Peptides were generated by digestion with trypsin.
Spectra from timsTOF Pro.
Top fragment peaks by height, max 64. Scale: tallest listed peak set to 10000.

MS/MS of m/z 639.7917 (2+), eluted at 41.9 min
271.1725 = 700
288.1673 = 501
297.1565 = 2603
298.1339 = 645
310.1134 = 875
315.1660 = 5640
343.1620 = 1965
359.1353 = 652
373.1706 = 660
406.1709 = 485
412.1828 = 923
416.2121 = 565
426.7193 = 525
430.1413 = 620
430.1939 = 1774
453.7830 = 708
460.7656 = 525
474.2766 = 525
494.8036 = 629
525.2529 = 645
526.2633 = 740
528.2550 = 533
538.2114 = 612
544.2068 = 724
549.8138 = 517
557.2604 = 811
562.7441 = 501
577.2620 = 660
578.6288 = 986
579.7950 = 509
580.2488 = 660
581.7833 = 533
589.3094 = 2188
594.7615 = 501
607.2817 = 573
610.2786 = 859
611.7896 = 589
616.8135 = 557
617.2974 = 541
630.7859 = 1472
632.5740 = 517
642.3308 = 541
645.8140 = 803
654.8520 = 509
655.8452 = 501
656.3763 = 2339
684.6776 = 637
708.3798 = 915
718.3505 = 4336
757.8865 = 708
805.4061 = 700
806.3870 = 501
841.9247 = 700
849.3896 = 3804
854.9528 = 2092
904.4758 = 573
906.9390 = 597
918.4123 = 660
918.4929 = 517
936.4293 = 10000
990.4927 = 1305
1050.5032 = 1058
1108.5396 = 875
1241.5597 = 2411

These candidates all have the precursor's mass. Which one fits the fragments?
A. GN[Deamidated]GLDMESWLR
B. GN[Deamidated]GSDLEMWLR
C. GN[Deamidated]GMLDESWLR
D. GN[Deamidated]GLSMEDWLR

Best fit: D
Matching the b and y ions to the spectrum gives 4 for A, 2 for B, 2 for C and 8 for D.

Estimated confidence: high
Fragment ions:
474.28,y3
589.31,y4
718.35,y5
849.39,y6
936.43,y7
525.25,y8++
343.16,b4
430.19,b5
271.17,y2-NH3
918.41,y7-H2O
412.18,b5-H2O
544.21,b6-NH3
315.17,a4
630.79,parent-H2O++
373.17,int. N[Deamidated]GLS